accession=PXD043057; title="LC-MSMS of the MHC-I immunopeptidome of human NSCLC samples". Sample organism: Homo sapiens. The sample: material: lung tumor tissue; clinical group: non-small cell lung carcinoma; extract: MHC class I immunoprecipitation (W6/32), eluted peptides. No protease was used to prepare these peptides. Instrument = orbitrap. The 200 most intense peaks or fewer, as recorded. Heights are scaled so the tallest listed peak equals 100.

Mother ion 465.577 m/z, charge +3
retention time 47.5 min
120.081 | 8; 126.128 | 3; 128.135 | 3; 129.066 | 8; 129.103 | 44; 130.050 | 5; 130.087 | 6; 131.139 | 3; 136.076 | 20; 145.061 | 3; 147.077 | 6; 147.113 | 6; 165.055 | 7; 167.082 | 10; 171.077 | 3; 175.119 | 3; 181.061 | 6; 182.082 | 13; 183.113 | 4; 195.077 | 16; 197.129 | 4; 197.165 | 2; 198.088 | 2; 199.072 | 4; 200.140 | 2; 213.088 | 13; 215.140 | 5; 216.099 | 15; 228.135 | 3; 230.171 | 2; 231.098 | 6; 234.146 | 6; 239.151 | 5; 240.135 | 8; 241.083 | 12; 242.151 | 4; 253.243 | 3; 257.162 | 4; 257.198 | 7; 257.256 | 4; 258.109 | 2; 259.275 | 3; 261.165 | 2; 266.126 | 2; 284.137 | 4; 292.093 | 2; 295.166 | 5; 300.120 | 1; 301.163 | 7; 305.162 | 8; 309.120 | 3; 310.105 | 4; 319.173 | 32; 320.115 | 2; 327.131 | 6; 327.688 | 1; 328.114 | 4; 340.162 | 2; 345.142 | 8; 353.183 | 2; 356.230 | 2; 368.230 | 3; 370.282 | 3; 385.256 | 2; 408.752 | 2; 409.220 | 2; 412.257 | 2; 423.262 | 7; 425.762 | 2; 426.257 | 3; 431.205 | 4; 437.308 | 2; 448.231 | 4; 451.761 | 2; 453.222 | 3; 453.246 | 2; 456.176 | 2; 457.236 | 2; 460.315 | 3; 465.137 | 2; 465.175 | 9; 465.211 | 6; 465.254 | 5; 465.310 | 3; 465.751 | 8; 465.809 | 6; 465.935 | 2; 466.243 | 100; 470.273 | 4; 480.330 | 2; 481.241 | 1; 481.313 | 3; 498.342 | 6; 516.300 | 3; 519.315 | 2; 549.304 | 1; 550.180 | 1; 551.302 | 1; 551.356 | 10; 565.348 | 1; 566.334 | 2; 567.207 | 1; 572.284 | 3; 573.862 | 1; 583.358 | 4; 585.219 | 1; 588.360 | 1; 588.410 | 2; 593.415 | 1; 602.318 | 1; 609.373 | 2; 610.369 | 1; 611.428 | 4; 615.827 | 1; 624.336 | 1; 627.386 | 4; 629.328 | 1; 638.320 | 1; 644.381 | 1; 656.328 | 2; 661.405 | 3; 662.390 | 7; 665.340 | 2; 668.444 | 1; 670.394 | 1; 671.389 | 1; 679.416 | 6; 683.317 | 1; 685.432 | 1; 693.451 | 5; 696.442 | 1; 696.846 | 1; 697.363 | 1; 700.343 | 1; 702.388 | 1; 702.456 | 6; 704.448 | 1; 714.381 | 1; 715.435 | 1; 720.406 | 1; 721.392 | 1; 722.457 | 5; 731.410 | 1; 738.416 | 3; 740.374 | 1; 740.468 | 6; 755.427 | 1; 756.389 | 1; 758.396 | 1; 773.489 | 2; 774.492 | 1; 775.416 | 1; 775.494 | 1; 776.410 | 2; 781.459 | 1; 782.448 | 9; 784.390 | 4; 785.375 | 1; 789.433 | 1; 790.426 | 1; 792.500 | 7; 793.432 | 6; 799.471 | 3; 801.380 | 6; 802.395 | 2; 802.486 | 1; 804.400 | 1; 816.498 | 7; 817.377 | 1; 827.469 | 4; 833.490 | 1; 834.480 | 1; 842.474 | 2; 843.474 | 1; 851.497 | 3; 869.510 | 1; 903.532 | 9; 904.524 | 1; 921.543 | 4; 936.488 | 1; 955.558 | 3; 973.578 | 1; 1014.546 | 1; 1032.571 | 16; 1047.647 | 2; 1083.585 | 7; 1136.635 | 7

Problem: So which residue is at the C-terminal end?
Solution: Y (tyrosine).

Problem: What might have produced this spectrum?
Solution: EESQEIQKKLY
P(correct): 0.99
Close rivals: none

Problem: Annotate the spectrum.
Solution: [(136.076, "immonium Y"), (1032.571, "y8-NH3"), (182.082, "y1"), (241.083, "b2-H2O"), (551.356, "y4"), (903.532, "y7-H2O"), (345.142, "int. ESQ"), (662.390, "y5-NH3"), (423.262, "y3"), (1136.635, "y9"), (792.500, "y6"), (231.098, "a2"), (498.342, "int. IQKK"), (679.416, "y5"), (327.131, "int. ESQ-H2O"), (295.166, "y2"), (328.114, "b3-H2O"), (921.543, "y7"), (370.282, "int. KKL"), (516.300, "y8-H2O 2+"), (456.176, "b4-H2O"), (385.256, "int. QKK"), (904.524, "y7-NH3"), (585.219, "b5-H2O"), (624.336, "y10-H2O 2+")]

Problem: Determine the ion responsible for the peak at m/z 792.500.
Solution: The peak at m/z 792.500 comes from y6, that is, the last 6 residues (IQKKLY), charge 1+.

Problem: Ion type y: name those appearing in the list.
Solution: y1, y2, y3, y4, y5, y6, y7 and y9.

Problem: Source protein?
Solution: Rho-associated protein kinase 2 (ROCK2, O75116), residues 440 to 450.